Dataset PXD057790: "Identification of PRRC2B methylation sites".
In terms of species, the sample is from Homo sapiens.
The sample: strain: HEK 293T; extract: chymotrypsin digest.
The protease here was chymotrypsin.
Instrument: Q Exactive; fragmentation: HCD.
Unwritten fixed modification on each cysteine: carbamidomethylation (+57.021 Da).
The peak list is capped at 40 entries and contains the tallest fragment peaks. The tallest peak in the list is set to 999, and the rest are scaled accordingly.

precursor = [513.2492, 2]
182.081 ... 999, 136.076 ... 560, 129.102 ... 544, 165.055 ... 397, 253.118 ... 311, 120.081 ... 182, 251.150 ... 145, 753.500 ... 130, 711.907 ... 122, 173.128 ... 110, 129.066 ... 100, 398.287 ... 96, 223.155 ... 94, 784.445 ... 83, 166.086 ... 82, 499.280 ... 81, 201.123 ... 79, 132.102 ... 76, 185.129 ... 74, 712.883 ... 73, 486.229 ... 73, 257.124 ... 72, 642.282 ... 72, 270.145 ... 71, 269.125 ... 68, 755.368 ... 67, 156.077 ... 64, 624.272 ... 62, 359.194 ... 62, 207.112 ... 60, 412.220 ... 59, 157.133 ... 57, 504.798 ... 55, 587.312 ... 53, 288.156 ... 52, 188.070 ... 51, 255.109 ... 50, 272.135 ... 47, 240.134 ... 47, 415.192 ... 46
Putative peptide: GAQSAASSLAY (confidence 0.99)
Neutral mass: 1024.484 Da
Order not fixed by the main ion series: G1-A2, S4-A5, S7-L9
Fragment matches:
182.081,y1
253.118,y2
129.066,b2
257.124,b3
415.192,b5
486.229,b6
642.282,b8-H2O
755.368,b9-H2O
157.133,int(LA-CO)
173.128,int(SL-CO)
185.129,int(LA)
201.123,int(SL)
270.145,int(SSL-H2O)
288.156,int(SSL)
359.194,int(ASSL)
136.076,immonium Y